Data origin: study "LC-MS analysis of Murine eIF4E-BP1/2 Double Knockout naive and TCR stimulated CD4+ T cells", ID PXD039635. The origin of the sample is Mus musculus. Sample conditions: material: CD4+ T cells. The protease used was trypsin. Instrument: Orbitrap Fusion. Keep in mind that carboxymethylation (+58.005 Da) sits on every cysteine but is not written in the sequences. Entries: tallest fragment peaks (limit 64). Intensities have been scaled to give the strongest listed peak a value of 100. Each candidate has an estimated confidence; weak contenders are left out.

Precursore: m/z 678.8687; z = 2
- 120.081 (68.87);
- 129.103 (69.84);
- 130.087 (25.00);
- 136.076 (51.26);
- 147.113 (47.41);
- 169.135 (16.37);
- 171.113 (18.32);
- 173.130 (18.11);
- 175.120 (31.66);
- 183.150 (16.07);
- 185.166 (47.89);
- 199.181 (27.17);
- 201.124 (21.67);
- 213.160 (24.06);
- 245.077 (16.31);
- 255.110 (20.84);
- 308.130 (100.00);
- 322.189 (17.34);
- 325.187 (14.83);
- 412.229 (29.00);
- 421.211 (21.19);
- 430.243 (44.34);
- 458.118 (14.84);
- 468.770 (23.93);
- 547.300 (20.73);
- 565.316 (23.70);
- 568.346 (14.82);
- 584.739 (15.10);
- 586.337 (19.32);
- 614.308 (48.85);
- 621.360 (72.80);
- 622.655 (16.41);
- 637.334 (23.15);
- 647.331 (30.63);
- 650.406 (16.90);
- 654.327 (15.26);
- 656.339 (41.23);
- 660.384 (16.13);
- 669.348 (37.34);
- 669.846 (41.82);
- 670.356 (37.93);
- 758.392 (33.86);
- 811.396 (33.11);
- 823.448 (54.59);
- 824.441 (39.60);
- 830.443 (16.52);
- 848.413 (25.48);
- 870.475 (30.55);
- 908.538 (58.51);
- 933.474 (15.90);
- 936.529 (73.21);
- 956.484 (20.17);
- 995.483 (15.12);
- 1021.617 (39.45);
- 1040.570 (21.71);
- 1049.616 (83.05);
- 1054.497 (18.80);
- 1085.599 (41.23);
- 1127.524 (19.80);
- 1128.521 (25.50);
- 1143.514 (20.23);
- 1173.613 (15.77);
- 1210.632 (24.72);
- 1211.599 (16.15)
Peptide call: DRPLGLGNLICK
Estimated probability: 0.99
Elemental formula: C58H101N17O18S; Theoretical neutral mass: 1355.7231 Da; Error: -0.2 ppm; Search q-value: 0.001; Protein match: T-cell surface glycoprotein CD5 (Cd5, P13379); Protein positions: 191-202; Order not shown by the fragments: P3-N8
Peak labels: 147.113 y1, 308.130 y2, 421.211 y3, 1085.599 y10, 621.360 y11++, 823.448 b8, 412.229 b8++, 936.529 b9, 468.770 b9++, 1049.616 b10, 1210.632 b11, 129.103 y1-H2O, 130.087 y1-NH3, 255.110 b2-NH3, 908.538 a9, 1021.617 a10, 670.356 prec-NH3++